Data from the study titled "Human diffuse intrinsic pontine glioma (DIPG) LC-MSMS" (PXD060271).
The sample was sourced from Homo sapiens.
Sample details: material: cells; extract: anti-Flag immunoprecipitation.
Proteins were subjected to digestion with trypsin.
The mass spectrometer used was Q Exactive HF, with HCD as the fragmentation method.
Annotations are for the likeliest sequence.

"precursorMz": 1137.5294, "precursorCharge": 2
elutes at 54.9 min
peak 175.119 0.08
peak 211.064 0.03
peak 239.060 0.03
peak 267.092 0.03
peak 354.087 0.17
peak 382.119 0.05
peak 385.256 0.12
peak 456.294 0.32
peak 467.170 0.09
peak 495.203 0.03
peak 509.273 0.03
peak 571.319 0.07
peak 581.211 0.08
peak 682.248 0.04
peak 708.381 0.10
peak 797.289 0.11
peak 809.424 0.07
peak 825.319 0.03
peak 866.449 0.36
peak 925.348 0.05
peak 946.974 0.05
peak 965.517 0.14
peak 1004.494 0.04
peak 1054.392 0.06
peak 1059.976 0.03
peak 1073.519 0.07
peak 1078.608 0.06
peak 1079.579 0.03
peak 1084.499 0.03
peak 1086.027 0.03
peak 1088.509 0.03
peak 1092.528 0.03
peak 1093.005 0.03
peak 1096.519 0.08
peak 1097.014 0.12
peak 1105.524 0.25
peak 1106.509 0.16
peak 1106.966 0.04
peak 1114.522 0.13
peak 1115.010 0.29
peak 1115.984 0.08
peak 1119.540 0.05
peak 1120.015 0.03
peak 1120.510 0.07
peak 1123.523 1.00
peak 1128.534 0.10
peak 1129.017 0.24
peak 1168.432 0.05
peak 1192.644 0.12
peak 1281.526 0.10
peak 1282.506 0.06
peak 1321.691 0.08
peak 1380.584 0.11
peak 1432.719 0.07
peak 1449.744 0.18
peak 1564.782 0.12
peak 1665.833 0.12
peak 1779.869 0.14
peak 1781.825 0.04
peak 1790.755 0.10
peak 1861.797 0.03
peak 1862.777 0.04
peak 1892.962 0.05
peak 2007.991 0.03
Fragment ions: none
Candidate: unknown